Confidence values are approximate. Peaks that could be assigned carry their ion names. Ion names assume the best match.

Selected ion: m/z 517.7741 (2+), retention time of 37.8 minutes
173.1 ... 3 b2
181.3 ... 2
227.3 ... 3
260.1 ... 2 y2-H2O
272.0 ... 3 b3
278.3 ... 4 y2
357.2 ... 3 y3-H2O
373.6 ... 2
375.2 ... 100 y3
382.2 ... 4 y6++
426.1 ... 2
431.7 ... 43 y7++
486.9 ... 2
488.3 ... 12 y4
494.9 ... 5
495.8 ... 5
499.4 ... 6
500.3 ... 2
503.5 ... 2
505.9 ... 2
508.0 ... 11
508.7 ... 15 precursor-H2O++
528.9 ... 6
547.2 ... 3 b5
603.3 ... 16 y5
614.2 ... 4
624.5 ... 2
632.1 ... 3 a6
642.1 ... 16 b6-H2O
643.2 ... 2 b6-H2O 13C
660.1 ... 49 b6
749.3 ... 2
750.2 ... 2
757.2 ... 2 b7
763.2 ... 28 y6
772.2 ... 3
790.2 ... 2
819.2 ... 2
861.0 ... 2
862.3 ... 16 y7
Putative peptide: TAVC(cam)DIPPR(+6)
Estimated confidence: 99%
Modifications: carbamidomethylation on C4 and a heavy SILAC label on R9 | Theoretical neutral mass: 1033.5322 Da | Mass error: +1.4 ppm | Intensity explained: 82% | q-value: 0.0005

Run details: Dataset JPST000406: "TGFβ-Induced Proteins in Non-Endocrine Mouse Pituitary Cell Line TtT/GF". The sample derives from Mus musculus. Protease for the digest: trypsin. Mass spectrometer used: LTQ Orbitrap. The fragment scans are low resolution (about ±0.5 m/z).